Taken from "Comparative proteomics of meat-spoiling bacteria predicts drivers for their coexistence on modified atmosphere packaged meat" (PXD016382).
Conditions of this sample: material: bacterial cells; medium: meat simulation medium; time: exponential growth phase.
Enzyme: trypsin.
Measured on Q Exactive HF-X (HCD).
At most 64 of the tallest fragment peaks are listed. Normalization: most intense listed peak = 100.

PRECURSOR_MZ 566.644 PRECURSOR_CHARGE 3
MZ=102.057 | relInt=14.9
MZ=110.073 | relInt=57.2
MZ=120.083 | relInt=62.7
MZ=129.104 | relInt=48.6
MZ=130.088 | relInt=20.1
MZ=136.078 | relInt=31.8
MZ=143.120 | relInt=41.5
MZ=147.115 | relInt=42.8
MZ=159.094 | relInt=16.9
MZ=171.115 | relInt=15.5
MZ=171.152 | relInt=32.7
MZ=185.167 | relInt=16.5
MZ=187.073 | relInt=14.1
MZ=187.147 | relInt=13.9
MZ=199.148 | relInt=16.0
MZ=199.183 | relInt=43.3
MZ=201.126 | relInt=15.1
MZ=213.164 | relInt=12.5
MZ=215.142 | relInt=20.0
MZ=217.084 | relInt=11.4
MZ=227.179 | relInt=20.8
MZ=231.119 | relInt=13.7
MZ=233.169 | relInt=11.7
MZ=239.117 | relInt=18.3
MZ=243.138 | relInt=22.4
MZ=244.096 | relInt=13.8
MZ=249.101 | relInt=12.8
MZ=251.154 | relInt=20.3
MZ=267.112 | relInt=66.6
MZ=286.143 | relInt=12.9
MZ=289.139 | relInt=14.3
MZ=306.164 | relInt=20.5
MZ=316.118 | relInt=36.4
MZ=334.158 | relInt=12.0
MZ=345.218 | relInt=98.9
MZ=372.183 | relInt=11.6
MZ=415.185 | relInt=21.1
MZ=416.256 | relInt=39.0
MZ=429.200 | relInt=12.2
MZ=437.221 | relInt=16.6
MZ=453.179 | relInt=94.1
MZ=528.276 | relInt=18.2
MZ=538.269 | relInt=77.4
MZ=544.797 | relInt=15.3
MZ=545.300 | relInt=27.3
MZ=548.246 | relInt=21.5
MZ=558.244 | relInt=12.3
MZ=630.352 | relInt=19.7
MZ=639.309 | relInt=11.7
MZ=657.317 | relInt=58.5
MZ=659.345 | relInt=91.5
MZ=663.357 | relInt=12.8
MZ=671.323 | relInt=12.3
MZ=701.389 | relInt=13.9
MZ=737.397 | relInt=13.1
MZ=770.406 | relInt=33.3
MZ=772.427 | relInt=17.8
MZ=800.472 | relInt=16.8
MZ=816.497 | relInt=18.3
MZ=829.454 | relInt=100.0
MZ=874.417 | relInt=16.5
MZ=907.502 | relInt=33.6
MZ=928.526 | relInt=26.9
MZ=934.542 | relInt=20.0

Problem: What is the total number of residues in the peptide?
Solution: 16 residues in total.

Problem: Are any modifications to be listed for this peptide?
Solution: The answer is no.

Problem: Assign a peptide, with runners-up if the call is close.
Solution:
1) VGEEIEIVGINEAPTK (almost certain)

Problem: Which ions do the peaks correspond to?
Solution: [(829.454, "y8"), (345.218, "y3"), (659.345, "y6"), (657.317, "b6"), (129.104, "a2"), (147.115, "y1"), (416.256, "y4"), (316.118, "int(GEE)"), (770.406, "b7"), (545.300, "y5"), (928.526, "y9"), (415.185, "b4"), (130.088, "y1-NH3"), (528.276, "b5"), (772.427, "y7"), (102.057, "imm. E"), (286.143, "b3"), (429.200, "int(GEEI)"), (639.309, "b6-H2O"), (372.183, "int(EEI)")]

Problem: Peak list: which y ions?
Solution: y1, y3, y4, y5, y6, y7, y8 and y9.

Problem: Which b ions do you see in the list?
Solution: b3, b4, b5, b6 and b7.

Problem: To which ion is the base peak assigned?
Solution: m/z 829.454 is y8: the last 8 residues (GINEAPTK), charge 1+.